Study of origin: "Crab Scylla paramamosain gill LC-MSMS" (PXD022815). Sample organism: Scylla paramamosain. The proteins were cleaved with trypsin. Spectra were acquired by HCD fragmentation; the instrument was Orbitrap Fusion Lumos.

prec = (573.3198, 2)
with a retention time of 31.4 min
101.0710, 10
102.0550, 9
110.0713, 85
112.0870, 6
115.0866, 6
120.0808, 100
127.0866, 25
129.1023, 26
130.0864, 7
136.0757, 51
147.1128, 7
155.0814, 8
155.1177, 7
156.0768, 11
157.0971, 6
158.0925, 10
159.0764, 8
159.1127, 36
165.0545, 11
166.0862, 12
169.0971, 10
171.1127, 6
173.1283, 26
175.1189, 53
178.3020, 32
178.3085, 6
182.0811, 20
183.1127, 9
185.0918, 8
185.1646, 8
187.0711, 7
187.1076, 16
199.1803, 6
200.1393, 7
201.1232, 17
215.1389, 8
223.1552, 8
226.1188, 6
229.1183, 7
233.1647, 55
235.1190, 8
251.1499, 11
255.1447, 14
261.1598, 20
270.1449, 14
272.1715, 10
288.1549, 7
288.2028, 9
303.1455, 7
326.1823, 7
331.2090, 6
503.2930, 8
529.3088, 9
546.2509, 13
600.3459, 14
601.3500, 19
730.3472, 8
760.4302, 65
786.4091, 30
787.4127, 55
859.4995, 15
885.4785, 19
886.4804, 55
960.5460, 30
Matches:
#1 FLVGEASVAPR | 99%
Mods: none | Precursor mass error: +0.9 ppm | Explained intensity: 29% | Cleavages seen: 6 of 10 | Neutral mass: 1144.625 Da | Peptide ends: one end was not made by the enzyme | Stretches of unproven order: F1-L2, G4-E5, S7-A9
Peaks accounted for:
102.0550 imm. E
112.0870 imm. R-NH3
120.0808 imm. F
158.0925 y1-NH3
175.1189 y1
233.1647 a2
255.1447 y2-NH3
261.1598 b2
272.1715 y2
326.1823 y3-NH3
529.3088 y5
600.3459 y6
786.4091 y8
885.4785 y9